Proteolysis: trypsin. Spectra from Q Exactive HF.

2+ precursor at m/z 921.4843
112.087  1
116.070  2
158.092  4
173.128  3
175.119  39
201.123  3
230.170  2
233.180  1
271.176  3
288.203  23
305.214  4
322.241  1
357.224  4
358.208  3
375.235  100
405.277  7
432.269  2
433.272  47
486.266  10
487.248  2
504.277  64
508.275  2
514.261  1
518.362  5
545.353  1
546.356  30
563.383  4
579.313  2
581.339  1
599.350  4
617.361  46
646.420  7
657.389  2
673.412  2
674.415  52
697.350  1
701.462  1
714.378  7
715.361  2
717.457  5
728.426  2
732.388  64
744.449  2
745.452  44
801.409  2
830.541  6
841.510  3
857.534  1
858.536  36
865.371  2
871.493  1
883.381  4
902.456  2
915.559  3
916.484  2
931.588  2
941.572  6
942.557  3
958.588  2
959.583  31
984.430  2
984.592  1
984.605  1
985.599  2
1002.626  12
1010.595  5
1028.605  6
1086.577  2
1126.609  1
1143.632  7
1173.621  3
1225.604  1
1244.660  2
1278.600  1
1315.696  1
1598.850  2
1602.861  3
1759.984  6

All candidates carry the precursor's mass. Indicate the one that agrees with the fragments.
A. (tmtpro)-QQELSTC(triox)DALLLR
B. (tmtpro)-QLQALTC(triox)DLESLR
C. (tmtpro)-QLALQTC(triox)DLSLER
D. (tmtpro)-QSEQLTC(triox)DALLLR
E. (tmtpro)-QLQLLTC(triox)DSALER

Select B ((tmtpro)-QLQALTC(triox)DLESLR).

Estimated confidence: good
Marked peaks:
y1: 175.119
y2: 288.203
y3: 375.235
y4: 504.277
y5: 617.361
y6: 732.388
y7: 883.381
y8: 984.430
b1: 433.272
b2: 546.356
b3: 674.415
b4: 745.452
b5: 858.536
b6: 959.583
b8: 1225.604
y1-17: 158.092
y2-17: 271.176
y3-18: 357.224
y3-17: 358.208
y4-18: 486.266
y4-17: 487.248
y5-18: 599.350
y6-18: 714.378
y6-17: 715.361
y7-18: 865.371
y11-18: 1278.600
b3-17: 657.389
b4-17: 728.426
b5-17: 841.510
b6-18: 941.572
b6-17: 942.557
a1: 405.277
a2: 518.362
a3: 646.420
a4: 717.457
a5: 830.541
a6: 931.588
int(SL-28): 173.128
int(SL): 201.123
imm R-17: 112.087
whole tag: 305.214